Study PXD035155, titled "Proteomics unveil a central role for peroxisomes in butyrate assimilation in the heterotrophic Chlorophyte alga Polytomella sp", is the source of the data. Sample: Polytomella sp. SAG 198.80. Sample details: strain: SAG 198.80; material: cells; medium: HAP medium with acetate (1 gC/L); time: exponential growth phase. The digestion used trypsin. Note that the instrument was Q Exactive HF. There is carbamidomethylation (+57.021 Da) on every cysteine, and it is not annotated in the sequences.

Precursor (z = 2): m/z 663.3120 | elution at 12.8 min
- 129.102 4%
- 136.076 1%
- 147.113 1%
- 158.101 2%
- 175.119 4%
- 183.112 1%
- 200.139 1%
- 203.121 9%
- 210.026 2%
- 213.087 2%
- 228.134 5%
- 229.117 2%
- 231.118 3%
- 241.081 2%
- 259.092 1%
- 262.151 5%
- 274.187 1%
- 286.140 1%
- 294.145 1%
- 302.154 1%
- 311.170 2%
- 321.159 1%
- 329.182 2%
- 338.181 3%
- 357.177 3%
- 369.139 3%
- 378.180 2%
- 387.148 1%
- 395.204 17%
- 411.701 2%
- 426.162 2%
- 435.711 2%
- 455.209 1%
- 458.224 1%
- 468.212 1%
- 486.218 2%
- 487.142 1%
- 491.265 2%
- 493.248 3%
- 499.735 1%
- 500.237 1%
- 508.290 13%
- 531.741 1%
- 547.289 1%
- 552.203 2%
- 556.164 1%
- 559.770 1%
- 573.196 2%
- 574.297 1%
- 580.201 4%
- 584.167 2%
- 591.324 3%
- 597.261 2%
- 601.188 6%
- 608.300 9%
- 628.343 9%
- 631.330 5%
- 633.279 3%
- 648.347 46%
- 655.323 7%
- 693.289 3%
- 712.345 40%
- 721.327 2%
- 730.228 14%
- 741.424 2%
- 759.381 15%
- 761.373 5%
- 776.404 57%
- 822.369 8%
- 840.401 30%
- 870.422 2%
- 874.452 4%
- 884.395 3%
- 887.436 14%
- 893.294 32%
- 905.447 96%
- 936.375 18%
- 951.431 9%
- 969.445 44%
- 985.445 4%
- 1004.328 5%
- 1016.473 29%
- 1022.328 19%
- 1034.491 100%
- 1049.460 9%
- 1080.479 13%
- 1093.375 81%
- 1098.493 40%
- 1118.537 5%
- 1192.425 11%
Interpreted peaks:
  1034.491 y9-CH4SO
  905.447 y8-CH4SO
  776.404 y7-CH4SO
  648.347 y6-CH4SO
  969.445 y8
  1098.493 y9
  712.345 y6
  840.401 y7
  395.204 y3
  1080.479 y9-H2O
  508.290 y4
  951.431 y8-H2O
  655.323 y5
  228.134 b3
  175.119 y1
  591.324 y5-CH4SO
  338.181 y2
  357.177 b4
  369.139 EEQ-H2O internal
  486.218 b5
  378.180 y3-NH3
  491.265 y4-NH3
  329.182 a4
  286.140 GVE internal
  468.212 b5-H2O
  458.224 a5
  200.139 a3
  136.076 imm(Y)
  387.148 EEQ internal
  321.159 y2-NH3
Top hit: AGVEEQGM[Oxidation]IGYR
Assignment confidence: 0.99
PTMs: oxidation on M8; Theoretical neutral mass: 1324.6082 Da; Mass error: +1.0 ppm; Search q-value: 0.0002; Protein match: dihydroxy-acid dehydratase (PPAR00522_LOCUS10829, A0A7S0YG48); Residues: 104-115; Measured neutral mass: 1324.609 Da; Order taken from the database: A1-V3